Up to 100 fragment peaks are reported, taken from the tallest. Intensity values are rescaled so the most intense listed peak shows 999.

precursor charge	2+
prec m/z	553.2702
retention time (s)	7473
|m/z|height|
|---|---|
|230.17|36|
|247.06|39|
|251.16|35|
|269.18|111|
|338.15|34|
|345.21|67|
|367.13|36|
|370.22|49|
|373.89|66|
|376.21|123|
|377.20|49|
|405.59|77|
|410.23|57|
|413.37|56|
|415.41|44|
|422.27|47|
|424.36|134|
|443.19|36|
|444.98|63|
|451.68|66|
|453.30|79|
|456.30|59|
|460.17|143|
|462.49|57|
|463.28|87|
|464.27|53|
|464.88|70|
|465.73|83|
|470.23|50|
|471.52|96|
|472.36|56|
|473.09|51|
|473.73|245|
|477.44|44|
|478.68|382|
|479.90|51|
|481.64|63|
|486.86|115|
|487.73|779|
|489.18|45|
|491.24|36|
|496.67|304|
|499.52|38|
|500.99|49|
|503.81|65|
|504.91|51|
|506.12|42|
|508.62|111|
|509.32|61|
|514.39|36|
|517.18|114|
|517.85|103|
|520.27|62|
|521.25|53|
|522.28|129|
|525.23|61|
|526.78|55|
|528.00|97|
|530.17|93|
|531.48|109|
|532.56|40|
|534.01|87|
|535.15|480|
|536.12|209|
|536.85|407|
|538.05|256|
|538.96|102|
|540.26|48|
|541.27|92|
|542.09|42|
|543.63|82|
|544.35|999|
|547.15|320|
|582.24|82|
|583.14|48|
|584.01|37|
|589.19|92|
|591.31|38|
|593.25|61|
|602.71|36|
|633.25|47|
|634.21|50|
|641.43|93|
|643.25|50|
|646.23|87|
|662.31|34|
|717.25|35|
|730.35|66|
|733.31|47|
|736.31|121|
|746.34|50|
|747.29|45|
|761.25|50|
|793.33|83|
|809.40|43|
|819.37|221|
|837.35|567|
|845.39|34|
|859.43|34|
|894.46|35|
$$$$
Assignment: [+229.1629]-DDEFTHL (near certain, 98%)
Elemental formula: C46[13C]4H73N10[15N]O17
Calculated mass: 1104.5290 Da
Share of listed intensity explained: 32%
Cleavages seen: 6 of 6
Protein match: Calreticulin (Calr, P18418)
Protein's organism: Rattus norvegicus
Peptide ends: one end was not made by the enzyme
Residues whose order the peaks leave open: none
Matched peaks: 251.16 -> y2-H2O+, 269.18 -> y2+, 345.21 -> b1+, 370.22 -> y3+, 460.17 -> b2+, 487.73 -> b6++, 517.18 -> y4+, 544.35 -> p-H2O++, 589.19 -> b3+, 646.23 -> y5+, 736.31 -> b4+, 761.25 -> y6+, 819.37 -> b5-H2O+, 837.35 -> b5+

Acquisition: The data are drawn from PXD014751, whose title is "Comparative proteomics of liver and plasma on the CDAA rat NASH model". Sample origin: Rattus norvegicus. Conditions of this sample: strain: Han Wistar (RjHan:WI); time: 12 weeks on diet; diet: CDAA and CSAA animals mixed in one TMT plex. enzyme=trypsin. Spectra were recorded on Orbitrap Fusion Lumos using CID fragmentation. Low-resolution MS/MS; allow 0.5 m/z on fragment masses.